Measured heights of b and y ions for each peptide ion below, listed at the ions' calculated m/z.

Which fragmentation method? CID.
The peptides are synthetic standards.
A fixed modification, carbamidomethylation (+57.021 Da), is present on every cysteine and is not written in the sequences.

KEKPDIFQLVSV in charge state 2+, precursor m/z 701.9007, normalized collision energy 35
205.118 2 y2
258.145 4 b2
304.187 2 y3
356.205 2 b6 2+
386.240 9 b3
417.271 2 y4
429.740 2 b7 2+
483.293 1 b4
493.769 3 b8 2+
545.329 5 y5
550.311 23 b9 2+
573.332 4 y10 2+
598.320 11 b5
599.845 100 b10 2+
637.853 9 y11 2+
643.361 41 b11 2+
692.398 7 y6
711.404 14 b6
805.482 4 y7
858.472 11 b7
920.509 2 y8
986.531 13 b8
1017.562 9 y9
1099.615 12 b9
1145.656 4 y10
1198.683 10 b10
1274.699 3 y11

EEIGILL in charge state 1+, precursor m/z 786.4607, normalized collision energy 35
245.186 1 y2
259.092 2 b2
372.177 5 b3
415.292 4 y4
429.198 7 b4
528.376 18 y5
542.282 42 b5
655.366 100 b6

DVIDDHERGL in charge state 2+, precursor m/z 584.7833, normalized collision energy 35
215.103 15 b2
306.167 5 y5 2+
328.187 4 b3
345.224 8 y3
363.680 13 y6 2+
412.675 4 b7 2+
421.194 24 y7 2+
443.214 3 b4
474.267 16 y4
477.736 100 y8 2+
490.725 17 b8 2+
519.236 12 b9 2+
527.270 25 y9 2+
558.241 4 b5
611.326 24 y5
695.299 5 b6
726.353 23 y6
824.342 7 b7
841.380 50 y7
954.464 20 y8

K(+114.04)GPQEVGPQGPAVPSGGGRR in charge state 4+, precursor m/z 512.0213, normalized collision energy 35
300.167 2 b2
318.514 8 y10 3+
327.664 1 b5 2+
343.688 4 y7 2+
377.198 6 b6 2+
388.242 1 y3
393.222 1 y8 2+
397.219 12 b3
405.709 13 b7 2+
412.558 100 y13 3+
428.741 2 y9 2+
431.565 72 y14 3+
454.235 2 b8 2+
464.588 14 y15 3+
477.267 40 y10 2+
502.284 1 y5
505.778 23 y11 2+
518.265 2 b9 2+
525.278 3 b4
546.775 13 b10 2+
569.807 6 y12 2+
582.640 4 y18 3+
601.647 1 y19 3+
618.334 56 y13 2+
646.845 52 y14 2+
654.321 8 b5
686.369 1 y7
696.379 3 y15 2+
753.389 18 b6
810.410 18 b7

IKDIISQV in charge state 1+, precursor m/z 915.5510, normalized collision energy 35
333.177 3 y3
357.213 9 b3
446.261 3 y4
470.297 30 b4
559.345 4 y5
583.381 67 b5
670.413 32 b6
674.372 3 y6
798.472 100 b7
802.467 4 y7

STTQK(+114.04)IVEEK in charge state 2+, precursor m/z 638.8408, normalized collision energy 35
189.087 2 b2
276.155 25 y2
290.135 1 b3
330.669 1 b5 2+
387.211 42 b6 2+
405.198 50 y3
418.193 7 b4
430.248 20 y6 2+
436.745 3 b7 2+
494.277 10 y7 2+
501.267 2 b8 2+
504.266 54 y4
544.801 100 y8 2+
565.788 3 b9 2+
595.325 10 y9 2+
617.350 77 y5
660.331 12 b5
773.415 37 b6
859.488 31 y6
872.484 59 b7
987.547 13 y7
1001.526 34 b8
1088.595 9 y8
1130.569 39 b9

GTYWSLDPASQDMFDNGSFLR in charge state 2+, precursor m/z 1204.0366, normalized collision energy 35
435.271 2 y3
508.219 2 b4
522.303 1 y4
579.325 4 y5
595.251 2 b5
601.269 2 y10 2+
665.298 2 y11 2+
693.368 10 y6
708.335 2 b6
792.859 3 y14 2+
808.395 10 y7
823.362 11 b7
850.373 1 y15 2+
950.431 4 y17 2+
955.463 14 y8
991.452 9 b9
1043.470 9 y18 2+
1078.484 4 b10
1086.504 13 y9
1125.002 8 y19 2+
1175.526 8 y20 2+
1321.570 4 b12
1329.589 6 y11
1416.621 17 y12
1452.610 6 b13
1487.658 2 y13
1584.711 100 y14
1599.678 5 b14
1699.738 29 y15
1714.705 6 b15
1812.822 8 y16
1828.748 3 b16
1885.770 1 b17
1899.854 9 y17
1972.802 1 b18